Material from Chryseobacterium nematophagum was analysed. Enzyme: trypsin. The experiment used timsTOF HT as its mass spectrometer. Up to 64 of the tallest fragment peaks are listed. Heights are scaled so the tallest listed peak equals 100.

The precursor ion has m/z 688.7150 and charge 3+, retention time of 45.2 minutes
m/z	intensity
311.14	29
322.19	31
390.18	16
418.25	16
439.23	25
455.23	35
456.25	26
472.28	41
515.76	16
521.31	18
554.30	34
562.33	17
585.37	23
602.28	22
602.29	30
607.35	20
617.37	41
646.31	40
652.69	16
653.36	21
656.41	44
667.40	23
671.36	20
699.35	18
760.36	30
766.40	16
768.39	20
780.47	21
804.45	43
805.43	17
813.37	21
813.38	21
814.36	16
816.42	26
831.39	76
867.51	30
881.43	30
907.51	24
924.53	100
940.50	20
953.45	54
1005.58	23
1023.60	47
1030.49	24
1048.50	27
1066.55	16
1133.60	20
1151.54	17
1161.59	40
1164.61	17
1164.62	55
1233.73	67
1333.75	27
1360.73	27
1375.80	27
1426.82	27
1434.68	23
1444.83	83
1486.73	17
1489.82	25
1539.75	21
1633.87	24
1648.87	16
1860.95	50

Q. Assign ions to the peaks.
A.
  924.53 y9
  1444.83 y14
  831.39 b8
  1233.73 y12
  1023.60 y10
  804.45 y15^2
  617.37 y12^2
  455.23 y4
  554.30 y5
  602.29 b6-H2O
  867.51 y8
  1426.82 y14-H2O
  439.23 b5-H2O
  907.51 y9-NH3
  667.40 y6
  1005.58 y10-H2O
  813.38 b8-H2O
  780.47 y7
  940.50 y18^2
  521.31 int PNPLV
  699.35 b7-H2O
  814.36 b8-NH3

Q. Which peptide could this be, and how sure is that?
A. ALGNTYPNPLVGSIIVHNGK
Match confidence: high

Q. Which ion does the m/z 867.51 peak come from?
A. mz=867.51; ion=y8; description=the last 8 residues (SIIVHNGK), charge 1+

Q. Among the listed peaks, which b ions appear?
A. b8.

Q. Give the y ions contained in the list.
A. y4, y5, y6, y7, y8, y9, y10, y12, y14, y15 and y18.